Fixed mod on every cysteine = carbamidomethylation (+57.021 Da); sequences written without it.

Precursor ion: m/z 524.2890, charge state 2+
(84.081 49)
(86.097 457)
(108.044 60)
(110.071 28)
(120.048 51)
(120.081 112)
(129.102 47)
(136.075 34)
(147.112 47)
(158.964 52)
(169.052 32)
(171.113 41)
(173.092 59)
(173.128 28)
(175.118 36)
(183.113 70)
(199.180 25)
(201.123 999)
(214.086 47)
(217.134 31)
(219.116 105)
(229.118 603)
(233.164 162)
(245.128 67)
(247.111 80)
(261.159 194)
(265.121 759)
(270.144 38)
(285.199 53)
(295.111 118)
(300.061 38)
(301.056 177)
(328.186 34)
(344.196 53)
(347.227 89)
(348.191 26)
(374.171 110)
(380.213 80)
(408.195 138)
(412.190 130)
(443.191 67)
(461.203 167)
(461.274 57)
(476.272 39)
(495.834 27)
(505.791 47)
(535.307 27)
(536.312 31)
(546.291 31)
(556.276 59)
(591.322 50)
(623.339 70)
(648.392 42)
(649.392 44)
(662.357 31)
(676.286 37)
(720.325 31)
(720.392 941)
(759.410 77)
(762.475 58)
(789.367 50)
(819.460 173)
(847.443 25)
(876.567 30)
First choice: DIVPFESIK
Conf.: high
Elemental formula: C49H78N10O15 | Calculated monoisotopic mass: 1046.5648 Da | Precursor mass error: -1.3 ppm | Share of listed intensity explained: 54% | Bonds covered: 6 of 8 | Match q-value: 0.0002 | Order not fixed by the main ion series: D1-I2, S7-I8
Explained peaks: 201.123 is a2, 720.392 is y6, 229.118 is b2, 86.097 is imm L/I, 819.460 is y7, 461.203 is PFES internal, 120.081 is imm F, 374.171 is PFE internal, 347.227 is y3, 623.339 is y5, 245.128 is PF internal, 344.196 is VPF internal, 84.081 is imm K-NH3, 147.112 is y1, 129.102 is y1-H2O, 476.272 is y4, 328.186 is b3, 217.134 is PF-CO internal

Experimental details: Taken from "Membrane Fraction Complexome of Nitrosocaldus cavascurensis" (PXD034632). Material from Candidatus Nitrosocaldus cavascurensis was analysed. Experimental condition: material: cell membrane fraction; medium: freshwater medium with 1 mM ammonium chloride and 1 mM pyruvate; setting: bioreactor batch culture at 68 °C, pH 7.0; extract: n-dodecyl-beta-D-maltoside solubilized membrane proteins, blue-native PAGE gel bands. The protease here was trypsin. Instrument = Q Exactive HF. Multiply charged fragments may be listed at their singly charged m/z, since the data were charge-deconvoluted.